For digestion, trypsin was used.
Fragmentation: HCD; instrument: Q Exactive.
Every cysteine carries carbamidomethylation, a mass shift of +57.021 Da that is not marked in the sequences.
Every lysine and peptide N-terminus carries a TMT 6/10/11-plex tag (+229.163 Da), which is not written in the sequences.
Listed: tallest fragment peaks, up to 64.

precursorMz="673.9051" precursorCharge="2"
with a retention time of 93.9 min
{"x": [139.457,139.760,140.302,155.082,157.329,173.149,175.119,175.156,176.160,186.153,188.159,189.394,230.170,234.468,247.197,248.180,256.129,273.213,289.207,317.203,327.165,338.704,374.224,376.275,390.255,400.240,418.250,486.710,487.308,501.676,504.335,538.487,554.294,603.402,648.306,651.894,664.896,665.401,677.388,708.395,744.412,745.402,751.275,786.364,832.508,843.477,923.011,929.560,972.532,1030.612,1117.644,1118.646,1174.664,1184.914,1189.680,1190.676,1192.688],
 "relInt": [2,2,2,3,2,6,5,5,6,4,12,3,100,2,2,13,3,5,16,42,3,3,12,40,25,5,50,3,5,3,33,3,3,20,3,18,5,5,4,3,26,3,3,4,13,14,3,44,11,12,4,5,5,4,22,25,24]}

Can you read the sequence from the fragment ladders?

Since the precursor at m/z 673.9051 has charge 2+, its neutral mass is 1345.796 Da.

y ions read from the C-terminal end; the starting point is water plus a proton (19.018):
y1 376.275: +357.257 = K(+229.16)
y2 504.335: +128.060 = Q
y3 603.402: +99.067 = V
y? 832.508: +229.106 = a gap, perhaps Q + T
y? 929.560: +97.052 = P
y? 1030.612: +101.052 = T
Last y ion to MH+: 316.19 = S with the terminal +229.16

With a proton (1.007) as the starting point, the b ladder from the N-terminus reads:
b1 317.203: +316.196 = S with the terminal +229.16
b2 418.250: +101.047 = T
b? 744.412: +326.162 = residues left unassigned
b? 843.477: +99.065 = V
From the last b ion to the whole peptide (MH+ - H2O): 485.32 = a gap, perhaps K(+229.16) + Q

Putting the steps together: STP[gap 229.106]VQK. This is not a full sequence.

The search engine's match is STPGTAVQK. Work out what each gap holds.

GTA weighs 229.106, for the gap of 229.106.
Peptide mass: 1345.797 Da (calculated).

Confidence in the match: very high
Peaks accounted for: y1 at 376.275 | y2 at 504.335 | y3 at 603.402 | y6 at 832.508 | y7 at 929.560 | y8 at 1030.612 | b1 at 317.203 | b2 at 418.250 | b6 at 744.412 | b7 at 843.477 | b2-H2O at 400.240 | a1 at 289.207 | a2 at 390.255 | a3 at 487.308 | parent-H2O++ at 664.896 | internal-PG at 155.082 | internal-TPG at 256.129 | internal-PGTA at 327.165 | internal-PGTAVQ at 554.294 | cleaved tag at 230.170 | parent-H2O++ isotope at 665.401